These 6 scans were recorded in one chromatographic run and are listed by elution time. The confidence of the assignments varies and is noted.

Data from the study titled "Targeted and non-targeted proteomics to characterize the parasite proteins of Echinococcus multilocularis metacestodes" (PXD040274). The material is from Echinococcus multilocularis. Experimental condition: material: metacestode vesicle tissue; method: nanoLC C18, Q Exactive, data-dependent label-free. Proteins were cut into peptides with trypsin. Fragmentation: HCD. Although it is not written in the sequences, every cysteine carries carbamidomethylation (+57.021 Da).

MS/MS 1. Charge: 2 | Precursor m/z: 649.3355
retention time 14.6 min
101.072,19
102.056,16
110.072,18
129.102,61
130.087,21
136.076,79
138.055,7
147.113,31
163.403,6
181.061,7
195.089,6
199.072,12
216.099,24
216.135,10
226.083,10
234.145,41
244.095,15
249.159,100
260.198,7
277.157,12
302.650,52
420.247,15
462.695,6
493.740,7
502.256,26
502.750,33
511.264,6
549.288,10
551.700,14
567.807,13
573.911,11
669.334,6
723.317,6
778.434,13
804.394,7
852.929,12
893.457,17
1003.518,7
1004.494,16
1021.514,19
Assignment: YIQDKTESVSK
ID confidence: very high, 99%
Chemical formula: C56H92N14O21
Theoretical neutral mass: 1296.6561 Da
Precursor mass error: +0.2 ppm
Matched intensity: 76%
Identified fragments:
101.072  imm. Q
102.056  imm. E
129.102  y1-H2O
130.087  y1-NH3
136.076  imm. Y
147.113  y1
216.099  int QD-CO
216.135  y2-H2O
234.145  y2
244.095  int QD
249.159  a2
277.157  b2
420.247  y4
502.256  y9-H2O++
502.750  y9-NH3++
511.264  y9++
549.288  y5
567.807  y10++
778.434  y7
893.457  y8
1003.518  y9-H2O
1004.494  y9-NH3
1021.514  y9

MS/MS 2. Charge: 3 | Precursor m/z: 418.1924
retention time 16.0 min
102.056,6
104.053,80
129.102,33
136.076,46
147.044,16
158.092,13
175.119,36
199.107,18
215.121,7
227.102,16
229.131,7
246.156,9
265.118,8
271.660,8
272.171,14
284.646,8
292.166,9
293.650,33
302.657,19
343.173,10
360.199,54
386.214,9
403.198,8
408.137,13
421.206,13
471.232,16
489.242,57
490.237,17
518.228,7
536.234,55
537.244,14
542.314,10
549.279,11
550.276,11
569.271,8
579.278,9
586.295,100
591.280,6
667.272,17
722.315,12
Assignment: KYEDMPENAR
ID confidence: very high, 99%
Chemical formula: C52H81N15O19S
Theoretical neutral mass: 1251.5554 Da
Precursor mass error: -0.0 ppm
Matched intensity: 76%
Identified fragments:
102.056  imm. E
104.053  imm. M
136.076  imm. Y
158.092  y1-NH3
175.119  y1
199.107  int PE-CO
227.102  int PE
229.131  y2-NH3
246.156  y2
284.646  y5-H2O++
292.166  b2
293.650  y5++
343.173  y3-NH3
360.199  y3
403.198  b3-H2O
408.137  int YED
421.206  b3
471.232  y4-H2O
489.242  y4
518.228  b4-H2O
536.234  b4
569.271  y5-NH3
586.295  y5
667.272  b5

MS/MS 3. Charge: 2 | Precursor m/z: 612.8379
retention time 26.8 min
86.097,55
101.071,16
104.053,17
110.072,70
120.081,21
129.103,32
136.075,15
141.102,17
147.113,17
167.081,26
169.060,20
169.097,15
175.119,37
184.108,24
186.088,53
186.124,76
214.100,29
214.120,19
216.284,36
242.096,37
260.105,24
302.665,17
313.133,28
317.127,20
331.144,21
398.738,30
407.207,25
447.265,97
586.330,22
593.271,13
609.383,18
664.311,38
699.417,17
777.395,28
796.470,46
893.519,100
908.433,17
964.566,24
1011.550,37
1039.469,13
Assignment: QMAPPLNVTPR as its M+1 isotope
ID confidence: moderate, 80%
Identified fragments:
86.097  imm. L/I
101.071  a1
104.053  imm. M
141.102  int AP-CO
169.097  int AP
175.119  y1
186.124  int NV-CO
214.120  int NV
242.096  b2-H2O
260.105  b2
313.133  b3-H2O
331.144  b3
398.738  y7++
447.265  y8++
586.330  y5
699.417  y6
796.470  y7
893.519  y8
964.566  y9
Apparently also in the isolation window: GQMMLAADTMR, 2+, precursor 612.78. Ions: b2 186.088, b3 317.127, y3 407.207, y5 593.271, y6 664.311, y7 777.395, y8 908.433, y9 1039.469

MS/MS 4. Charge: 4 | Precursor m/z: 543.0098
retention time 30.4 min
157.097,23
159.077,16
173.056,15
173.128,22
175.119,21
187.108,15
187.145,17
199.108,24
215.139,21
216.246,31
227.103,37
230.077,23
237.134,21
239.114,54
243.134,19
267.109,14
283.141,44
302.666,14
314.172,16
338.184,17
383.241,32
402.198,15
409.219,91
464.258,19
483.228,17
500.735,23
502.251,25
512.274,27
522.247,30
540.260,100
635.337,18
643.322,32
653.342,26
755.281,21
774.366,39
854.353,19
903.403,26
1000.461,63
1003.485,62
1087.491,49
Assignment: HTVAMLTGDGVSPEMMEHVK
ID confidence: very high, 99%
Chemical formula: C91H149N25O30S3
Theoretical neutral mass: 2168.0064 Da
Precursor mass error: +1.7 ppm
Matched intensity: 72%
Identified fragments:
157.097  int GV
159.077  int TG
173.056  int GD
187.108  int VS
187.145  int LT-CO
199.108  int PE-CO
215.139  int LT
227.103  int PE
230.077  int GDG
237.134  int HV
239.114  b2
267.109  int EH
338.184  b3
383.241  y3
409.219  b4
483.228  b10-H2O++
500.735  y8++
522.247  b5-H2O
540.260  b5
635.337  b6-H2O
643.322  y5
653.342  b6
755.281  int PEMMEH
774.366  y6
903.403  y7
1000.461  y8
1087.491  y9

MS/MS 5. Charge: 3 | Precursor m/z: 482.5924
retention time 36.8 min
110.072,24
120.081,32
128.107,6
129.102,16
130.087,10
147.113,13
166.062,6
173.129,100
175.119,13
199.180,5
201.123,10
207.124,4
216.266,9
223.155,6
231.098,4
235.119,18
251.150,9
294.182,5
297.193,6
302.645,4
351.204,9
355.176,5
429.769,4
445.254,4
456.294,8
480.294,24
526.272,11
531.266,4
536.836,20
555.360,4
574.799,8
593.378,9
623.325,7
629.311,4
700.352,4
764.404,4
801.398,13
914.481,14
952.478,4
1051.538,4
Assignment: SLPPHLTAFMGFK
ID confidence: very high, 99%
Chemical formula: C69H104N16O16S
Theoretical neutral mass: 1444.7537 Da
Precursor mass error: +1.2 ppm
Matched intensity: 70%
Identified fragments:
110.072  imm. H
120.081  imm. F
129.102  y1-H2O
130.087  y1-NH3
147.113  y1
173.129  a2
201.123  b2
207.124  int PH-CO
223.155  int HL-CO
235.119  int PH
251.150  int HL
294.182  y2
351.204  y3
445.254  int LPPH
526.272  y9++
574.799  y10++
623.325  y11++
629.311  y5
700.352  y6
801.398  y7
914.481  y8
1051.538  y9

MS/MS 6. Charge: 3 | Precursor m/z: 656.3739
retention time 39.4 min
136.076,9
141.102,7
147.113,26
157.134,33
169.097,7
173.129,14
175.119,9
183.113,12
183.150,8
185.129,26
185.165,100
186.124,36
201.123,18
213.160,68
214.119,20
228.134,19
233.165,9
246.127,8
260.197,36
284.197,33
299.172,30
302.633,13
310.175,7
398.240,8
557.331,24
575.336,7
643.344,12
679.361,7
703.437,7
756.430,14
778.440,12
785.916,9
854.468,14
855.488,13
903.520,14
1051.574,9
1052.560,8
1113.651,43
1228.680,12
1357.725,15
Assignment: VIAINVEDPLAEKLSDIK
ID confidence: very high, 99%
Chemical formula: C88H151N21O29
Theoretical neutral mass: 1966.0987 Da
Precursor mass error: +0.6 ppm
Matched intensity: 81%
Identified fragments:
147.113  y1
157.134  int IA-CO
173.129  int LS-CO
183.113  int LS-H2O
185.129  int IA
185.165  a2
186.124  int NV-CO
201.123  int LS
213.160  b2
214.119  int NV
228.134  int IN
260.197  y2
284.197  b3
299.172  int AIN
398.240  int AINV
557.331  y10++
575.336  y5
679.361  y12++
703.437  y6
785.916  y14++
854.468  b8
903.520  y8
1113.651  y10
1228.680  y11
1357.725  y12